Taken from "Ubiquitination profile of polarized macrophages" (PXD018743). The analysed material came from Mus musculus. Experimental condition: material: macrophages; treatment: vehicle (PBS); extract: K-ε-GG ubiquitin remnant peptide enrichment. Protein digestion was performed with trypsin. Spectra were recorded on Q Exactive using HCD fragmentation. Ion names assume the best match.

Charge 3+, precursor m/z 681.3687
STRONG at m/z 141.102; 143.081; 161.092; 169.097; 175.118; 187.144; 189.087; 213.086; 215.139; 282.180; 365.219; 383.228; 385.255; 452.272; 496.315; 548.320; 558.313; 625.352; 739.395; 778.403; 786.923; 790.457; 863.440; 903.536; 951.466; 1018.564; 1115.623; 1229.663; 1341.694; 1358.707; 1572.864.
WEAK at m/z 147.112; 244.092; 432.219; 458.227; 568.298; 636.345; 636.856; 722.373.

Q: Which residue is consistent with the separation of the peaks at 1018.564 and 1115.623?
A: Gap: 97.059 | Match: proline (P) | Residue mass: 97.053

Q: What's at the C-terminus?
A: The residue is arginine (R).

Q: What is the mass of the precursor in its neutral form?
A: 2041.084 Da = 3 × (m/z − 1.00728).

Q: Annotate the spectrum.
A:
- 175.118: y1
- 385.255: y3
- 548.320: y4
- 790.457: y5
- 903.536: y6
- 452.272: y6 2+
- 1018.564: y7
- 1115.623: y8
- 558.313: y8 2+
- 1229.663: y9
- 1358.707: y10
- 786.923: y12 2+
- 189.087: b2
- 778.403: y12-NH3 2+
- 161.092: a2
- 141.102: internal-PA-CO
- 169.097: internal-PA
- 187.144: internal-IT-CO
- 213.086: internal-PD
- 215.139: internal-IT
- 244.092: internal-EN
- 282.180: internal-PAI
- 383.228: internal-TPAI
- 458.227: internal-TLEN
- 496.315: internal-PAITL
- 625.352: internal-PAITLE

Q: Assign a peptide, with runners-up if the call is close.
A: STPAITLENPDIK[+114.0429]YPLR
Probability correct: 99%